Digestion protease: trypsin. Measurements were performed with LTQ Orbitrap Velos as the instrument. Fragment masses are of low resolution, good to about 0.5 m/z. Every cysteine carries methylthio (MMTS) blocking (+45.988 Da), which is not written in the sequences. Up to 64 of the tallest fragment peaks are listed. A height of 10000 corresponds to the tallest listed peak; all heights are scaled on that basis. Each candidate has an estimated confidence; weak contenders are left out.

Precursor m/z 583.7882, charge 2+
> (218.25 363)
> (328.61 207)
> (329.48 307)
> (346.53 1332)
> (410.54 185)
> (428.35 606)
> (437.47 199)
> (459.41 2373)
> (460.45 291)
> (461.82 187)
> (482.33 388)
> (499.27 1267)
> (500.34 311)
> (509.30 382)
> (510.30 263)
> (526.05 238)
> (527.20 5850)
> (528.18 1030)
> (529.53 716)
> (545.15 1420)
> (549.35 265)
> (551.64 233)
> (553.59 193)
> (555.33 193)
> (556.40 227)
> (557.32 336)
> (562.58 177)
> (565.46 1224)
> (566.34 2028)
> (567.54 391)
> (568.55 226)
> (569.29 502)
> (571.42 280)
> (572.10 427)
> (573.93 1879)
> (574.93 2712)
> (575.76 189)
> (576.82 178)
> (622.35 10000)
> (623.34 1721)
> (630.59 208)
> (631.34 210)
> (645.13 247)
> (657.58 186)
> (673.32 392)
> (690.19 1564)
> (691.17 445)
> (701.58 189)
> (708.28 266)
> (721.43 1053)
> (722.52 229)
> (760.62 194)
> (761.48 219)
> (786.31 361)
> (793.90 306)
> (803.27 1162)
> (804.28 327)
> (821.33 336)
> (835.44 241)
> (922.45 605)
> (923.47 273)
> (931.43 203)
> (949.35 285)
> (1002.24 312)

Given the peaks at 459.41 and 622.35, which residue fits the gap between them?
It works out to 162.94, which fits tyrosine (Y) (residue mass 163.06).

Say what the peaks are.
y2 218.25, y4 459.41, y5 622.35, y6 721.43, y7 835.44, y8 922.45, b5 545.15, b6 708.28, b7 821.33, b8 949.35, b5-18 527.20, b6-18 690.19, b7-18 803.27, b8-18 931.43, parent-18^2+ 574.93, y4 isotope 460.45, y5 isotope 623.34, y6 isotope 722.52, y8 isotope 923.47

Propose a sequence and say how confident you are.
EDSNVYIQAK
Conf.: very strong